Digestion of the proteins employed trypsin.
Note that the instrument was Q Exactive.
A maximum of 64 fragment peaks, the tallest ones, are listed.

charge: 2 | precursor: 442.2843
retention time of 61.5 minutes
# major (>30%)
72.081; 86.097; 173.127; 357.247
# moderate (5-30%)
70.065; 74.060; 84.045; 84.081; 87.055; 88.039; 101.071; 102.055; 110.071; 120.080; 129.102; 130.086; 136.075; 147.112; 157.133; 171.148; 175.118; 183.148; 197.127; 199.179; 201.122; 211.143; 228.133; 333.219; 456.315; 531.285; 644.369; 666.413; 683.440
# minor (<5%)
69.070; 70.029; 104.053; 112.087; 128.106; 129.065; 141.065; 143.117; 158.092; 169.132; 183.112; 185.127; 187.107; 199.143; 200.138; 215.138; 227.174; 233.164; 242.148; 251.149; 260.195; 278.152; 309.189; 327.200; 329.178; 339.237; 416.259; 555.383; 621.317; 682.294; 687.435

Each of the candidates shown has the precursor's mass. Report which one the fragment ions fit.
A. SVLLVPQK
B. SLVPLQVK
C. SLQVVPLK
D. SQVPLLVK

Result: C, SLQVVPLK.

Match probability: 99%
Assigned peaks:
ion	m/z
immonium L/I	86.097
a2	173.127
y3	357.247
immonium V	72.081
immonium P	70.065
immonium Q	101.071
y1	147.112
y1-H2O	129.102
immonium K-NH3	84.081
b2	201.122
immonium Q-NH3	84.045
y1-NH3	130.086
QV internal	228.133
PL-CO internal	183.148
y4	456.315
y6	683.440
PL internal	211.143
y6-NH3	666.413
VP internal	197.127
VV-CO internal	171.148
LQ internal	242.148
y5	555.383
QV-CO internal	200.138
b3	329.178
y2	260.195
b2-H2O	183.112
y3-H2O	339.237
QVV internal	327.200
VP-CO internal	169.132
VV internal	199.143